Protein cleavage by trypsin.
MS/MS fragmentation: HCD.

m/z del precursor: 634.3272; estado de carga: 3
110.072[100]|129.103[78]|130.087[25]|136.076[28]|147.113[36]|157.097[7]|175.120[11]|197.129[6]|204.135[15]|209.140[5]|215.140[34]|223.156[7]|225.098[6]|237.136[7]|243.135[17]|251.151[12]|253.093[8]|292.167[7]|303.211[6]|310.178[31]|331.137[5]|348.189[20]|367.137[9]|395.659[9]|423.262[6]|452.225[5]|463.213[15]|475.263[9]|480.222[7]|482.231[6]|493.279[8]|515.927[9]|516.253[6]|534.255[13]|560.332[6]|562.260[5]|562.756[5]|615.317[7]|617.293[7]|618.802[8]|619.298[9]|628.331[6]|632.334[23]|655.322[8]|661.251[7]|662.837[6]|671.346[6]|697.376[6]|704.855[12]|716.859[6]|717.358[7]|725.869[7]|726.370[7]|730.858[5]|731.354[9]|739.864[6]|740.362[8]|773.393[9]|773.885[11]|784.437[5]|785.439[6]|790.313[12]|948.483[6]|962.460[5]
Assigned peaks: 110.072: imm(H), 129.103: y1-H2O, 130.087: y1-NH3, 136.076: imm(Y), 147.113: y1, 209.140: internal HV-CO, 215.140: a2, 223.156: internal LH-CO, 225.098: internal SH, 237.136: internal HV, 243.135: b2, 251.151: internal LH, 292.167: y2-H2O, 310.178: y2, 423.262: y3, 475.263: b4-H2O, 493.279: b4, 515.927: y12+++, 628.331: precursor-H2O+++, 655.322: y10++, 697.376: y5, 704.855: y11++, 730.858: b12-H2O++, 731.354: b12-NH3++, 739.864: b12++, 740.362: b12++ isotope, 948.483: y7
First choice: ELLHVSHHHNHHIYK
Probability: 99%
Alternative assignments: -
Mods: none
Chemical formula: C86H125N29O21
Calculated mass: 1899.9605 Da
Mass error: -0.4 ppm
Explained intensity: 61%
Backbone bonds with an ion: 9 of 14
Precursor neutral mass: 1899.960 Da
Stretches of unproven order: E1-L2, S6-H8, H9-N10